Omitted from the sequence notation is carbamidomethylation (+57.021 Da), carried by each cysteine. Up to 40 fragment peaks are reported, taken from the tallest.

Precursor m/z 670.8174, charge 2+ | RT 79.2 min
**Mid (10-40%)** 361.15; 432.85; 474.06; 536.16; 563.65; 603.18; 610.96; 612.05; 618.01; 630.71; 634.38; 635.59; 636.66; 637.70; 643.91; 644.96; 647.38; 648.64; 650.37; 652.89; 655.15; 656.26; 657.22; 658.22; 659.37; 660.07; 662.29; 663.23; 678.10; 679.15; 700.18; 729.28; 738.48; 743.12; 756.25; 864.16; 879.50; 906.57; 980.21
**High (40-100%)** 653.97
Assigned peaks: 361.15 y3, 474.06 y4, 678.10 y6, 864.16 y7, 432.85 y7++, 563.65 y9++, 663.23 b5, 980.21 b8, 603.18 y5-H2O
Peptide candidates: {"VDFDWGFLEGR": 0.99}
Calculated mass: 1339.6197 Da
Mass error: +0.4 ppm
Intensity explained: 16%
Cleavages seen: 5 of 10
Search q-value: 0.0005
Order not shown by the fragments: V1-D2, F3-D4, G6-F7, E9-R11

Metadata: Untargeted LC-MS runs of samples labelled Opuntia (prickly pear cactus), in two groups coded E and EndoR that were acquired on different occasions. Digestion enzyme: trypsin. These are CID spectra. Fragment tolerance: 0.5 m/z.